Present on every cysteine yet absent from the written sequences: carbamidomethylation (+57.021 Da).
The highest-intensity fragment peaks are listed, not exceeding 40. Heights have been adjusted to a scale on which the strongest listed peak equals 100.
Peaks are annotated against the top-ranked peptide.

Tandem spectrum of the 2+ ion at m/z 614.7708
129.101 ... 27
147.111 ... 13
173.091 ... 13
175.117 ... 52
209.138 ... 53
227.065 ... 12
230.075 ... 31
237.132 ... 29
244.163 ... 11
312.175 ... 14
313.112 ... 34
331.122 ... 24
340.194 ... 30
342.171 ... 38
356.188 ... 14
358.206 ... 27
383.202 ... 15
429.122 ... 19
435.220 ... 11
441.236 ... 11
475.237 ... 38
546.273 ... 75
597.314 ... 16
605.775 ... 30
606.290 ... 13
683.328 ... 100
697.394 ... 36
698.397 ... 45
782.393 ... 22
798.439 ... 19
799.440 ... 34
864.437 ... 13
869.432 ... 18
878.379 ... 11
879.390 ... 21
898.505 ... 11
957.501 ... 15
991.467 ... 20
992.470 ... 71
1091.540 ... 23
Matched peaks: y1 +R at 175.117, y2 +H at 312.175, y3 +Y at 475.237, y4 +A at 546.273, y5 +H at 683.328, y5²⁺ at 342.171, y6 +V at 782.393, y7 +S at 869.432, y7²⁺ at 435.220, b2-H2O at 227.065, b4-H2O at 429.122
Ranking:
#1 EDDSVHAYHR - very strong
Chemical formula: C51H73N17O19
Error: +0.1 ppm
Matched intensity: 36%
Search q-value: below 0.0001
Protein's organism: Mus musculus

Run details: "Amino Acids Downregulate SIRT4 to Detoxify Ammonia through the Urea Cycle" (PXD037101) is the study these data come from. The sample under study is from Mus musculus. Conditions of this sample: material: liver; extract: carbamyl-lysine peptide immunoenrichment. The sample was digested using trypsin. Fragment spectra were generated by HCD and measured on Orbitrap Fusion Lumos.